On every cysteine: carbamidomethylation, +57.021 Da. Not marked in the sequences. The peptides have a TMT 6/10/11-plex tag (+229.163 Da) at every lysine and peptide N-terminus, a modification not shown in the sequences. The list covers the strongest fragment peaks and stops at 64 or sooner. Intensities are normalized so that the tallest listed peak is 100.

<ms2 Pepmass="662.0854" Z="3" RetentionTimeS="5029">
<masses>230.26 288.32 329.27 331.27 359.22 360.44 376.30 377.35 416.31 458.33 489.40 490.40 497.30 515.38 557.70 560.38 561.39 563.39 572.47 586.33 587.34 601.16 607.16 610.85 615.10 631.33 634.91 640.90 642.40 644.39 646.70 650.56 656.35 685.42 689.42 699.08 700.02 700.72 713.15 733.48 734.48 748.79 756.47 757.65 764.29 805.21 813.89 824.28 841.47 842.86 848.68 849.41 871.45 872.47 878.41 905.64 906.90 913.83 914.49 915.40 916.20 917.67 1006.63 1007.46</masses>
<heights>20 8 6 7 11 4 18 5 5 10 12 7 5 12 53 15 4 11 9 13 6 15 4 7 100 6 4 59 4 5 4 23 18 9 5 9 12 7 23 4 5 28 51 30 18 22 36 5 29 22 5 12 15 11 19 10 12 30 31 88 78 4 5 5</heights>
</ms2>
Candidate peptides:
#1 EVQVGEKPVAIK | 0.99
Mods: only the fixed ones
Theoretical neutral mass: 1983.2337 Da
Error: +0.3 ppm
Matched intensity: 49%
Backbone bonds with an ion: 9 of 11
Organism: Paratrimastix pyriformis
Precursor neutral mass: 1983.234 Da
Stretches of unproven order: G5-E6, P8-V9
Explained peaks:
mz,ion
376.30,y1
489.40,y2
560.38,y3
756.47,y5
557.70,y6(2+)
650.56,y8(2+)
700.02,y9(2+)
764.29,y10(2+)
813.89,y11(2+)
359.22,b1
458.33,b2
586.33,b3
685.42,b4
871.45,b6
615.10,b7(2+)
713.15,b9(2+)
748.79,b10(2+)
805.21,b11(2+)
642.40,y4-NH3
331.27,a1
656.35,prec-H2O(3+)
377.35,y1 iso1
561.39,y3 iso1
587.34,b3 iso1
757.65,y5 iso1
872.47,b6 iso1

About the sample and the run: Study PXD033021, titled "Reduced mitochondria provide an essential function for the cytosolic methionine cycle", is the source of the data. Sample source (organism): Paratrimastix pyriformis. Sample conditions: material: cells; tmt channels: differential centrifugation subcellular fractions (LOPIT). The sample was digested using trypsin. Acquired on Orbitrap Fusion with CID. Fragment masses are of low resolution, good to about 0.5 m/z.